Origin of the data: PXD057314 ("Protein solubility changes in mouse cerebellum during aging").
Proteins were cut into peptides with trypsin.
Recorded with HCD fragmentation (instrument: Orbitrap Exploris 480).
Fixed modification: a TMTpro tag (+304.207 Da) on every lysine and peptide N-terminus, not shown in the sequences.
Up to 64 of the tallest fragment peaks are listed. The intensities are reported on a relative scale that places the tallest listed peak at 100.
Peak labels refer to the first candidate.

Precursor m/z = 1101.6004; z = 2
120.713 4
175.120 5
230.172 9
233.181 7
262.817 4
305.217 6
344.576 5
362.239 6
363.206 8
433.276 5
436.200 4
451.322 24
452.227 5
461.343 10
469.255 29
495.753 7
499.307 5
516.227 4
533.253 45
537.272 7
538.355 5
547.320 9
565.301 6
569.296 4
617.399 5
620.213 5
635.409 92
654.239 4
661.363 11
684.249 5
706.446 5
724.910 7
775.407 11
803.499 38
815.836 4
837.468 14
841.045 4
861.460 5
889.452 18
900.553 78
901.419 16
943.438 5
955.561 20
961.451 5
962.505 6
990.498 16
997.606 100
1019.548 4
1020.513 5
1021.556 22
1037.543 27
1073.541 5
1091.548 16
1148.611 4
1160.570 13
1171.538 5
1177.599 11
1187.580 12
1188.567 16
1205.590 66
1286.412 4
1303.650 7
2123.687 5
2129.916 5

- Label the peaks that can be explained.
  451.322 y1; 538.355 y2; 635.409 y3; 706.446 y4; 803.499 y5; 900.553 y6; 997.606 y7; 362.239 b1; 433.276 b2; 547.320 b3; 661.363 b4; 775.407 b5; 889.452 b6; 990.498 b7; 1091.548 b8; 1205.590 b9; 617.399 y3-H2O; 1073.541 b8-H2O; 1187.580 b9-H2O; 1188.567 b9-NH3; 861.460 a6; 962.505 a7; 1177.599 a9; 363.206 PPPA internal; 305.217 cleaved tag

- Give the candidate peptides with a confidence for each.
  GANNNNTTNPPPAPSK
Confidence: 99%

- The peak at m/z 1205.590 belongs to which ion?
  m/z: 1205.590 | Ion: b9 | Description: the first 9 residues (GANNNNTTN), charge 1+

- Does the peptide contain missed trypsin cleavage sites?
  None were missed.

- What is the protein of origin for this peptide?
  Glycine receptor subunit alpha-1 (Glra1, Q64018), residues 392 to 407.

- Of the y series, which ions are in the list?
  y1, y2, y3, y4, y5, y6 and y7.